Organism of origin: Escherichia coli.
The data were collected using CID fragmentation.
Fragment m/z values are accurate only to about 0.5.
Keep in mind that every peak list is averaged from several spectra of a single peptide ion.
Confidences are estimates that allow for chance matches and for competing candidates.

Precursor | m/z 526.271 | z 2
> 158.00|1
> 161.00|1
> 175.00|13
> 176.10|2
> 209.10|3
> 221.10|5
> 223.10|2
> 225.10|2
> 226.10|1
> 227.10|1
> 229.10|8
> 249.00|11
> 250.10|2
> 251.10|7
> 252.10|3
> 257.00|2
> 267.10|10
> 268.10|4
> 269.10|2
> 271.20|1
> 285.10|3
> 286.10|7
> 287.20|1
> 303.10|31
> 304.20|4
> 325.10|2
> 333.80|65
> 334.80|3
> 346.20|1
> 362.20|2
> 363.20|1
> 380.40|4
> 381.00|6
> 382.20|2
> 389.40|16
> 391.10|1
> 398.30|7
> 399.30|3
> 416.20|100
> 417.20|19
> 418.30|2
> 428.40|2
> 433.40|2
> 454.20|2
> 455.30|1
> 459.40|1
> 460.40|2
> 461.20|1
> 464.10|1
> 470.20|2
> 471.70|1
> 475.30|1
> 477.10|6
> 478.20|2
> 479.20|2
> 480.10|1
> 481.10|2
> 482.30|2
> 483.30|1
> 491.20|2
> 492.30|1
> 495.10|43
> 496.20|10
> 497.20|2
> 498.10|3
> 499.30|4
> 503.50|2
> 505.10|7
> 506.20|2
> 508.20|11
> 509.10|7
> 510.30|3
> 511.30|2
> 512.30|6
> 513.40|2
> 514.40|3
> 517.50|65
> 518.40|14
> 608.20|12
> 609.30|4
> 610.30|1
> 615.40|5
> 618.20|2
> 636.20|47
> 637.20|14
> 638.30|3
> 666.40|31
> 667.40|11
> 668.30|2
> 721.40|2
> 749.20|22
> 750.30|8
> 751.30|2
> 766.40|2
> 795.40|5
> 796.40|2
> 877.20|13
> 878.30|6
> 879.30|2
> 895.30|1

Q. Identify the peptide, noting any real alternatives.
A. C(+39.99)IEHLLQR
Confidence in the match: near certain, 98%

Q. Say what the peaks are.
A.
- y1, 175.00
- y2, 303.10
- y3, 416.20
- y5, 666.40
- y5²⁺, 333.80
- y6, 795.40
- b2, 257.00
- b5, 636.20
- b6, 749.20
- y2-H2O, 285.10
- y2-NH3, 286.10
- y4-NH3, 512.30
- y6-H2O²⁺, 389.40
- b4-H2O, 505.10
- a2, 229.10
- a5, 608.20
- parent-H2O²⁺, 517.50
- y3 M+1, 417.20
- b4-H2O M+1, 506.20
- y4-NH3 M+1, 513.40
- b5 M+1, 637.20
- y5 M+1, 667.40
- b6 M+1, 750.30
- y6 M+1, 796.40

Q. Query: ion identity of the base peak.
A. It is y3 at m/z 416.20: the last 3 residues (LQR), charge 1+.

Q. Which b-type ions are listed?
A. b2, b5 and b6.